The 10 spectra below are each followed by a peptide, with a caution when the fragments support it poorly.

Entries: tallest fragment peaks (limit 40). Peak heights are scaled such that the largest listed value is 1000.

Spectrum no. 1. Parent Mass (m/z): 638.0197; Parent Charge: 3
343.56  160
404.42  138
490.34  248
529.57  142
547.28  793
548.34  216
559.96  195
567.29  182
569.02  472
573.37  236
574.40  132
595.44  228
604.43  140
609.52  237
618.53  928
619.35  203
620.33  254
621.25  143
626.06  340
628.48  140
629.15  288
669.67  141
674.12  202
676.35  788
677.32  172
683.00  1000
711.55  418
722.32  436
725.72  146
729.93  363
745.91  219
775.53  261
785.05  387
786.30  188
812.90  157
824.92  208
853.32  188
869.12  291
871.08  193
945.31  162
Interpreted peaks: 490.34: y(4); 547.28: y(5) +G; 676.35: y(6) +E; 775.53: y(7) +V; 569.02: b(10)(2+); 618.53: b(11)(2+) +V; 683.00: b(12)(2+) +E; 711.55: b(13)(2+) +G; 785.05: b(14)(2+) +F; 869.12: b(16)(2+) +PA; 559.96: b(10)-H2O(2+); 609.52: b(11)-H2O(2+); 674.12: b(12)-H2O(2+); 548.34: y(5) isotope; 677.32: y(6) isotope
Peptide candidates:
1) FNTHLLPLSLVEGFPAR as its M+1 isotope (0.90)
Chemical formula: C90H139N23O23
Monoisotopic mass: 1910.0414 Da
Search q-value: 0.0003
Protein match: Uncharacterized protein (BEMITA_LOCUS10846, A0A9P0AKB1)
Residues: 2748-2764

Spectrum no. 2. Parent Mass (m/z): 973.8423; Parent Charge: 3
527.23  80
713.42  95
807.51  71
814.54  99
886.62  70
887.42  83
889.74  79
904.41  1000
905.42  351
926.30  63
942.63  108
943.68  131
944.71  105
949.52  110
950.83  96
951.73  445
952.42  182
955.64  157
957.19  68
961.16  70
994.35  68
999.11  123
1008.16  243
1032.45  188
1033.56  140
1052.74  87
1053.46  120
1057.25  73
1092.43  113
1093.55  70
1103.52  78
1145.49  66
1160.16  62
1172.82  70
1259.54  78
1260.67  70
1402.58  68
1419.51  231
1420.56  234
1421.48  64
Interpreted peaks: 807.51: y(7); 904.41: y(8) +P; 1032.45: y(9) +Q; 1145.49: y(10) +L; 961.16: y(17)(2+); 1053.46: y(19)(2+) +PS; 1103.52: y(20)(2+) +T; 713.42: b(6); 814.54: b(7) +T; 943.68: b(17)(2+); 1008.16: b(18)(2+) +Q; 999.11: b(18)-H2O(2+); 887.42: b(16)(2+) or y(8)-NH3; 952.42: y(17)-NH3(2+) or y(17)-H2O(2+); 905.42: y(8) isotope; 1033.56: y(9) isotope
Peptide candidates:
1) WKELGVTPSNTLDAFNLQPGGEYLLR as its M+1 isotope (0.85)
Chemical formula: C133H204N34O40
Monoisotopic mass: 2917.4974 Da
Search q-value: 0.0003
Protein match: Myosin light chain kinase, smooth muscle (BEMITA_LOCUS12846, A0A9P0CDN5)
Residues: 94-119

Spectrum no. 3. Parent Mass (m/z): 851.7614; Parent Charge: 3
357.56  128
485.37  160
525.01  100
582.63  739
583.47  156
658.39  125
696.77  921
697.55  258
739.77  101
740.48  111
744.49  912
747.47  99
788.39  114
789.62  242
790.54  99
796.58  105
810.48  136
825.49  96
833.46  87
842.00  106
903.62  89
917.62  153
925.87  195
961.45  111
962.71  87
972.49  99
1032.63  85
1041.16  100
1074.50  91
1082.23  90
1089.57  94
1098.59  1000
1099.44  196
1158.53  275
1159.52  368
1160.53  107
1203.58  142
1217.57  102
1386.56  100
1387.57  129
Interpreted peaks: 747.47: y(6); 961.45: y(8) +VD; 1074.50: y(9) +L; 658.39: b(12)(2+); 739.77: b(13)(2+) +Y; 796.58: b(14)(2+) +L; 903.62: b(16)(2+) +VD; 1041.16: b(18)(2+) +KF; 1098.59: b(19)(2+) +D; 1203.58: b(21)(2+) +PL; 1089.57: b(19)-H2O(2+)
Peptide candidates:
1) RPQDDGGSPIEYYLVDKFDPLK as its M+1 isotope (0.90)
Chemical formula: C116H174N28O37
Monoisotopic mass: 2551.2595 Da
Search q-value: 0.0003
Protein match: non-specific serine/threonine protein kinase (BEMITA_LOCUS13833, A0A9P0AP93)
Residues: 4504-4525

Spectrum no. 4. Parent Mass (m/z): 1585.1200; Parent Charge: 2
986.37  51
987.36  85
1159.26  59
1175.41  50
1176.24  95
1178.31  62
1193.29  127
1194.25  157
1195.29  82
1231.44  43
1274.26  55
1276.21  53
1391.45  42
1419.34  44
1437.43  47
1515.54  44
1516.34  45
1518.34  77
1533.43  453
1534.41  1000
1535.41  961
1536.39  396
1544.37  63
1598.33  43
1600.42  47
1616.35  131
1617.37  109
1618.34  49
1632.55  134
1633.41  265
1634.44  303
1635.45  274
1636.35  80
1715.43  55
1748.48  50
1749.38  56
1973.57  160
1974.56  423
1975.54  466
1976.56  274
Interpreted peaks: 986.37: y(8); 1194.25: b(12); 1176.24: b(12)-H2O; 1274.26: b(13)-NH3; 1616.35: b(16)-H2O; 1634.44: y(14) or b(16); 1195.29: b(12) isotope
Peptide candidates:
1) IGDTDGAGNC[+45.9877]EDPEDVPGC[+47.9847]EDYYGDLDLK (0.35)

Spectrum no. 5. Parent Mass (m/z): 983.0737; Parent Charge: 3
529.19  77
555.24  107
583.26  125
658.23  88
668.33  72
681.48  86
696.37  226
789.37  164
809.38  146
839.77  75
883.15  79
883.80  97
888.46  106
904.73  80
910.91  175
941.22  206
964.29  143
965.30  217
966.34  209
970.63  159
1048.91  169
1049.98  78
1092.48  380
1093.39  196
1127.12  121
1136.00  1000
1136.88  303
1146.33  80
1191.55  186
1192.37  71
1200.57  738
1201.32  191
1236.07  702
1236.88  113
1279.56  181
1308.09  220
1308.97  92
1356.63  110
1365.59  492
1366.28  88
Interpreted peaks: 789.37: y(7); 888.46: y(8) +V; 1146.33: y(10) +EE; 681.48: y(12)(2+) +SK; 839.77: y(15)(2+) +DSD; 883.80: y(16)(2+) +S; 941.22: y(17)(2+) +D; 1048.91: y(19)(2+) +ES; 1092.48: y(20)(2+) +S; 1136.00: y(21)(2+) +S; 1200.57: y(22)(2+) +E; 1236.07: y(23)(2+) +A; 1279.56: y(24)(2+) +S; 1308.09: y(25)(2+) +G; 1365.59: y(26)(2+) +D; 910.91: y(26)(3+); 965.30: b(19)(2+); 583.26: y(5)-H2O; 1127.12: y(21)-H2O(2+); 1191.55: y(22)-H2O(2+); 1356.63: y(26)-H2O(2+); 529.19: b(6)-H2O; 658.23: b(7)-H2O
Peptide candidates:
1) SEDGSAESSESDSDSDSKEEVSTEEVPK as its M+1 isotope (0.99)
Chemical formula: C114H180N30O61
Monoisotopic mass: 2945.1905 Da
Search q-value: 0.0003
Protein match: Uncharacterized protein (BEMITA_LOCUS9755, A0A9P0F7H2)
Residues: 237-264

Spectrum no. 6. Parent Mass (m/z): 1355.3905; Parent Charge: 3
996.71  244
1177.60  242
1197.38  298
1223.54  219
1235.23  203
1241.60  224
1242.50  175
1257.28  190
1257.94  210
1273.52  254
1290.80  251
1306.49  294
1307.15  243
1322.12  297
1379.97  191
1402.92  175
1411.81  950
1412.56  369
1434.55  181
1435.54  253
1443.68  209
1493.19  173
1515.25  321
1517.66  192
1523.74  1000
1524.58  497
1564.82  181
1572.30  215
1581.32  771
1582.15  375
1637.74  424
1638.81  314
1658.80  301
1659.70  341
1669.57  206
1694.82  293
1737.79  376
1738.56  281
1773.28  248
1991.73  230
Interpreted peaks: 1177.60: y(10); 1658.80: y(14); 996.71: y(17)(2+) +SVF; 1197.38: y(21)(2+); 1411.81: y(25)(2+); 1523.74: y(27)(2+) +SH; 1581.32: y(28)(2+) +D; 1637.74: y(29)(2+) +I; 1694.82: y(30)(2+) +L; 1737.79: y(31)(2+) +S; 1773.28: y(32)(2+) +A; 1235.23: y(34)(3+) +SA; 1322.12: y(36)(3+) +FL; 1241.60: b(12); 1669.57: b(16); 1379.97: b(26)(2+); 1443.68: b(27)(2+) +K; 1493.19: b(28)(2+) +V; 1257.28: b(35)(3+); 1306.49: b(36)(3+) +F; 1572.30: y(28)-H2O(2+); 1223.54: b(12)-H2O; 1434.55: b(27)-H2O(2+); 1242.50: b(12) isotope; 1659.70: y(14) isotope
Peptide candidates:
1) VFLSAASLIDSHPFAITADDSVFSEHKVESDKIVLFK as its M+1 isotope (0.90)
Chemical formula: C187H288N44O57
Monoisotopic mass: 4062.0990 Da
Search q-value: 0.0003
Protein match: Protein disulfide-isomerase (BEMITA_LOCUS9406, A0A9P0AFJ2)
Residues: 170-206

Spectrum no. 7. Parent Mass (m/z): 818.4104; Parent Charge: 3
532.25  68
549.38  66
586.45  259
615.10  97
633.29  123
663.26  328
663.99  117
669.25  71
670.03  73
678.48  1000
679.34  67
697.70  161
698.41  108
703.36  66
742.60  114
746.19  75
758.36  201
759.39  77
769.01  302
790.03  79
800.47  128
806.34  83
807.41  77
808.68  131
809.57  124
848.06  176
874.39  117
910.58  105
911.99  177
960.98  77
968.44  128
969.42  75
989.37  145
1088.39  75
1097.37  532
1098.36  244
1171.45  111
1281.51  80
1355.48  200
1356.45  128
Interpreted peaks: 532.25: y(5); 633.29: y(6) +T; 746.19: y(7) +L; 874.39: y(8) +Q; 1171.45: y(11) +PAE; 586.45: y(11)(2+); 1355.48: y(13) +PS; 678.48: y(13)(2+); 848.06: y(16)(2+) +PLE; 758.36: b(7); 968.44: b(9) +PL; 1097.37: b(10) +E; 549.38: b(10)(2+); 1281.51: b(12) +PS; 790.03: b(15)(2+) +PAE; 910.58: b(17)(2+) +QL; 960.98: b(18)(2+) +T; 615.10: y(6)-H2O; 669.25: y(13)-H2O(2+); 759.39: b(7) isotope; 969.42: b(9) isotope; 1098.36: b(10) isotope; 1356.45: y(13) isotope
Peptide candidates:
1) KLDETGNPLEPSPAEQLTADQAK as its M+1 isotope (0.90)
Chemical formula: C104H170N28O40
Monoisotopic mass: 2451.2129 Da
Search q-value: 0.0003
Protein match: 39S ribosomal protein L41, mitochondrial (BEMITA_LOCUS5627, A0A9P0F263)
Residues: 134-156

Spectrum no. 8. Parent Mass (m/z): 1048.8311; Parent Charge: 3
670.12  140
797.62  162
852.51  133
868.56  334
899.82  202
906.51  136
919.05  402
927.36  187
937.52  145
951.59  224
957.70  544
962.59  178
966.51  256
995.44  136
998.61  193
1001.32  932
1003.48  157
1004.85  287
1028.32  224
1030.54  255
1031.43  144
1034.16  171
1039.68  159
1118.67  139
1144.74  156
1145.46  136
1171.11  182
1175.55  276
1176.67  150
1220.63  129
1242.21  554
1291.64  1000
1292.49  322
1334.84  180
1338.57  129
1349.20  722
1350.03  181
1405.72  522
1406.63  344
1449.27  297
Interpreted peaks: 1220.63: y(11); 1145.46: y(21)(2+); 1001.32: y(27)(3+); 1338.57: b(12); 868.56: b(16)(2+); 919.05: b(17)(2+) +T; 962.59: b(18)(2+) +S; 1242.21: b(23)(2+); 1291.64: b(24)(2+) +V; 1349.20: b(25)(2+) +D; 1405.72: b(26)(2+) +L; 1449.27: b(27)(2+) +S
Peptide candidates:
1) AAPQKEETPEKEPSNVTSTDDDIVDLSDL as its M+1 isotope (0.90)
Chemical formula: C131H211N33O56
Monoisotopic mass: 3142.4677 Da
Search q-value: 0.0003
Protein match: Cysteine and histidine-rich domain-containing protein (BEMITA_LOCUS3391, A0A9P0A672)
Residues: 321-349

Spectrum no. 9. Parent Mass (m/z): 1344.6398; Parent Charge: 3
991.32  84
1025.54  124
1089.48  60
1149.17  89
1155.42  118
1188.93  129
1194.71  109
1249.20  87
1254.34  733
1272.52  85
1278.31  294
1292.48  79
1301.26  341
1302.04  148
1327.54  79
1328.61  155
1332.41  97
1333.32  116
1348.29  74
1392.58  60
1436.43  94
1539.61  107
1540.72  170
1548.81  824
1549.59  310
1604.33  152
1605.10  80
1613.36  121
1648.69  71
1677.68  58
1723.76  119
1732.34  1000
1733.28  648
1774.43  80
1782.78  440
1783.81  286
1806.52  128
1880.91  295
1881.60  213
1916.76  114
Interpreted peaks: 991.32: y(10); 1677.68: y(16); 1806.52: y(17) +E; 1025.54: y(19)(2+) +KD; 1301.26: y(24)(2+); 1436.43: y(27)(2+) +AQA; 1548.81: y(29)(2+) +PQ; 1648.69: y(31)(2+) +AQ; 1732.34: y(33)(2+) +PA; 1155.42: y(33)(3+); 1782.78: y(34)(2+) +T; 1188.93: y(34)(3+); 1880.91: y(36)(2+) +PV; 1254.34: y(36)(3+); 1916.76: y(37)(2+) +A; 1278.31: y(37)(3+); 1327.54: y(25)-H2O(2+); 1333.32: b(26)-H2O(2+)
Peptide candidates:
1) QAAPVTPAAQPQAQAPVQNIKDENNTPMETGQEGEEGGK as its M+1 isotope (0.75)
2) Q[+0.9840]AAPVTPAAQPQAQAPVQNIKDENNTPMETGQEGEEGGK (0.10)

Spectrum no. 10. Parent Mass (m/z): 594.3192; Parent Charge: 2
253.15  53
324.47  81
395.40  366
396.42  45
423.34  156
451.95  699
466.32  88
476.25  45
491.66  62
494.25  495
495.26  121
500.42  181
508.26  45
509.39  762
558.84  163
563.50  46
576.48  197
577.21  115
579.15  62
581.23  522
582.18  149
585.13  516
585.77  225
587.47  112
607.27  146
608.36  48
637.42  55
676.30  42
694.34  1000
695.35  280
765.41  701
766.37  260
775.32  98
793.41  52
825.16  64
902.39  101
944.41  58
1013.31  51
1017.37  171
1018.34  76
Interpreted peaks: 581.23: y(5); 694.34: y(6) +L; 765.41: y(7) +A; 902.39: y(8) +H; 451.95: y(8)(2+); 1017.37: y(9) +D; 509.39: y(9)(2+); 558.84: y(10)(2+) +V; 423.34: b(4); 607.27: b(6) +AL; 793.41: b(8) +SV; 500.42: y(9)-H2O(2+); 775.32: b(8)-H2O; 494.25: y(4) or b(5); 585.13: parent-H2O(2+); 582.18: y(5) isotope; 608.36: b(6) isotope; 695.35: y(6) isotope; 766.37: y(7) isotope; 1018.34: y(9) isotope
Peptide candidates:
1) AVDHALSVGYR (0.90)
Chemical formula: C52H82N16O16
Monoisotopic mass: 1186.6095 Da
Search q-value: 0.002
Protein match: NADP-dependent oxidoreductase domain-containing protein (BEMITA_LOCUS10313, A0A9P0CGJ3)
Residues: 84-94

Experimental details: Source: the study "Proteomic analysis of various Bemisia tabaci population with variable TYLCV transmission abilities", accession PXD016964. The specimen is from Bemisia tabaci. Whole-body proteomes of nine laboratory-reared whitefly populations from two cryptic species (MEAM1 and MED) differing in their ability to transmit Tomato yellow leaf curl virus were compared. The aim was to find insect and bacterial symbiont proteins associated with efficient virus transmission, with three biological and three technical replicates per population. Experimental condition: material: whole adult insects; medium: cotton seedlings. The peptides come from proteins digested with trypsin. Recorded on LTQ Orbitrap Velos. Fragment masses are of low resolution, good to about 0.5 m/z.